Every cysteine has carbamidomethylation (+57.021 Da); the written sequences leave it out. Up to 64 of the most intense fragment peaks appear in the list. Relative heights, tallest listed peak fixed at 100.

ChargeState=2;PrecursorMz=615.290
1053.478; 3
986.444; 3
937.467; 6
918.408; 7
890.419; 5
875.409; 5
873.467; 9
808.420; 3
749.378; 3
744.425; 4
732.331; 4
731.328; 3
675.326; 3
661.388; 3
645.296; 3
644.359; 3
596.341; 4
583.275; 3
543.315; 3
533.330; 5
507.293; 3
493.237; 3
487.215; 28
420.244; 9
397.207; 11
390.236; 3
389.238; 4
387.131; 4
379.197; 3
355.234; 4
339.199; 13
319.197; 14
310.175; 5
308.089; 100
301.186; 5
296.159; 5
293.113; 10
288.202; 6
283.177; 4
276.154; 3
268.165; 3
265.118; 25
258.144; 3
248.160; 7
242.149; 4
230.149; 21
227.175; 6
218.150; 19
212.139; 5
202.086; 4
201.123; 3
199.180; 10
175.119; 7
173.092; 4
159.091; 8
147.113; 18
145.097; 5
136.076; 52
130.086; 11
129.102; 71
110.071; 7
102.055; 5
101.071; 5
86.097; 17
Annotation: {"y1": 147.113, "y2": 248.160, "y3": 319.197, "y4": 420.244, "y5": 533.330, "y6": 661.388, "y7": 808.420, "y8": 937.467, "b2": 293.113, "y1-H2O": 129.102, "y1-NH3": 130.086, "y2-H2O": 230.149, "y3-H2O": 301.186, "y6-NH3": 644.359, "y7-CH4SO": 744.425, "y8-CH4SO": 873.467, "a2": 265.118, "immonium L/I": 86.097, "immonium Q": 101.071, "immonium E": 102.055, "immonium Y": 136.076}
Likeliest peptide: YEEM[+15.9949]QLTATK, 99%
PTMs: oxidation on M4; Chemical formula: C52H84N12O20S; Share of listed intensity explained: 47%; Bond coverage: 8 of 9; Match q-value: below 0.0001; Protein: Uncharacterized protein LOC100009654 (wu:fb58f07, A2RV44); Protein positions: 271-280

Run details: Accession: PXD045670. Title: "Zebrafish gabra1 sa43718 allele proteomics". Sample origin: Danio rerio. Conditions of this sample: material: whole brain homogenate. Proteins were digested with trypsin. The mass spectrometer used for acquisition was Q Exactive.